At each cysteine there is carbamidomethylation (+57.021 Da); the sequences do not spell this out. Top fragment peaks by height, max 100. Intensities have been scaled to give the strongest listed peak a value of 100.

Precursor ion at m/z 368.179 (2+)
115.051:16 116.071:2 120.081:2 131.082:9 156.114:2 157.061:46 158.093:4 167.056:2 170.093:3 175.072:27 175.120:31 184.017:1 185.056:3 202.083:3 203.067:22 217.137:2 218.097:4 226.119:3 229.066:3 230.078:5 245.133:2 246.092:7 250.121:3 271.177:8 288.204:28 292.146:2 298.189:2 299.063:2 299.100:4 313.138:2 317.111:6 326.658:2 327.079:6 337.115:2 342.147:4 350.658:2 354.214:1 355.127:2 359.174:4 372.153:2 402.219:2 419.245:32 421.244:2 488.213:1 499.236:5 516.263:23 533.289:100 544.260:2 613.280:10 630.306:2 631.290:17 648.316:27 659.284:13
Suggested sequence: SDNMIR (firm, 99%)
Mods: none
Formula: C28H50N10O11S
Theoretical neutral mass: 734.3381 Da
Intensity explained: 70%
Backbone bonds with an ion: 5 of 5
Protein match: Protein-glutamine gamma-glutamyltransferase E (TGM3, Q08188)
Organism: Homo sapiens
Neutral mass: 734.343 Da
Stretches of unproven order: none
Ions assigned:
y4+	533.289
y3+	419.245
y1+	175.120
y2+	288.204
a2+	175.072
y5+	648.316
y4-NH3+	516.263
b2+	203.067
y5-NH3+	631.290
y2-NH3+	271.177
internal NM	246.092
b3+	317.111
internal DN	230.078
internal NM-CO	218.097
b3-H2O+	299.100
y1-NH3+	158.093
parent-H2O++	359.174
internal DN-CO	202.083
b2-H2O+	185.056
internal MI-CO	217.137
y5-H2O+	630.306
y3-NH3+	402.219
internal MI	245.133

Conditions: Species of origin: Homo sapiens. Proteins were digested with trypsin. Precursors were fragmented using HCD.